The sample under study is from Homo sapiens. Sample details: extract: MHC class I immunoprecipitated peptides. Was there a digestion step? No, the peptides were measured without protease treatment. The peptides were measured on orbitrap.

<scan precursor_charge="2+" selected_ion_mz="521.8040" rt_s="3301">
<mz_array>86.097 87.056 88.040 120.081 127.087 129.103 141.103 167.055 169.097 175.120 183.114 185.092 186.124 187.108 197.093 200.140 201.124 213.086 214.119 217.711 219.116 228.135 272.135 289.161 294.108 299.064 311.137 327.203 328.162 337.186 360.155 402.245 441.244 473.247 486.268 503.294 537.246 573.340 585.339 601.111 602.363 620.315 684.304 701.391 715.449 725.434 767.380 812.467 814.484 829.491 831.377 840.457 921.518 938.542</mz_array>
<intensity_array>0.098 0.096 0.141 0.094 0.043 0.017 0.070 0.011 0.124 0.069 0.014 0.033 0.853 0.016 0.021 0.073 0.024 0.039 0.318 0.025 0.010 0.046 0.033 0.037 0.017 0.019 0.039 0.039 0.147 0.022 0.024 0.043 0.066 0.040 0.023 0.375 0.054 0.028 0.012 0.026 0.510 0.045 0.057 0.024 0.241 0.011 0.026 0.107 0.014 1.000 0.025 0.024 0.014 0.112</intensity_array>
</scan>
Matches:
  NVNLVTINR: 0.99
Modified residues: none; Molecular formula: C44H79N15O14; Monoisotopic mass: 1041.5931 Da; Precursor error: +0.3 ppm; Cleavages seen: 7 of 8; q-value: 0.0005; Source protein: Ankyrin repeat and SOCS box protein 11 (ASB11, Q8WXH4); Neutral mass: 1041.593 Da
Ion assignments:
Imm-L/I: 86.097
a_1: 87.056
y_1: 175.120
int. VT-H2O: 183.114
a_2: 186.124
b_2-NH3: 197.093
int. NL-CO: 200.140
int. VT: 201.124
b_2: 214.119
int. NL: 228.135
y_2-NH3: 272.135
y_2: 289.161
b_3-NH3: 311.137
int. VNL: 327.203
b_3: 328.162
y_3: 402.245
b_4: 441.244
y_4-NH3: 486.268
y_4: 503.294
y_5-NH3: 585.339
y_5: 602.363
y_6: 715.449
y_7-NH3: 812.467
y_7: 829.491